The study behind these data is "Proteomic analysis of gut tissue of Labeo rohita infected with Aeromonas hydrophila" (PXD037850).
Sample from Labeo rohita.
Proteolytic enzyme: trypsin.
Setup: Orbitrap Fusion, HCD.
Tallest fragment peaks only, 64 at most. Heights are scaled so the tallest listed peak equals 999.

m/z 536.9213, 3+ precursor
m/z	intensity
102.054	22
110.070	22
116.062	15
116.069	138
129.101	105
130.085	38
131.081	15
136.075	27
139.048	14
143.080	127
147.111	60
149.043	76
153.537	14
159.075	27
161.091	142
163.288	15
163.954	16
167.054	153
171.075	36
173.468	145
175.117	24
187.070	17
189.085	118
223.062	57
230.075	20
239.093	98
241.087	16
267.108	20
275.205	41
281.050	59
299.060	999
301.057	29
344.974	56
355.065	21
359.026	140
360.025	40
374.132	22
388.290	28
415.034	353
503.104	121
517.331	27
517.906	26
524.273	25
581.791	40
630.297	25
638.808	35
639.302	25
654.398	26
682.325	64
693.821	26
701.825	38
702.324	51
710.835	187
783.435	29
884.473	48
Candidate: STGSNDYTEHEIKK
Probability: 0.99
Calculated mass: 1607.7427 Da; Precursor error: -0.4 ppm; Intensity explained: 30%; Bonds covered: 12 of 13; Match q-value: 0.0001
Peaks accounted for:
m/z 147.111: y1
m/z 275.205: y2
m/z 388.290: y3
m/z 517.331: y4
m/z 654.398: y5
m/z 783.435: y6
m/z 884.473: y7
m/z 524.273: y8 2+
m/z 581.791: y9 2+
m/z 638.808: y10 2+
m/z 682.325: y11 2+
m/z 710.835: y12 2+
m/z 189.085: b2
m/z 129.101: y1-H2O
m/z 130.085: y1-NH3
m/z 630.297: y10-NH3 2+
m/z 701.825: y12-H2O 2+
m/z 702.324: y12-NH3 2+
m/z 171.075: b2-H2O
m/z 161.091: a2
m/z 102.054: imm(E)
m/z 110.070: imm(H)
m/z 136.075: imm(Y)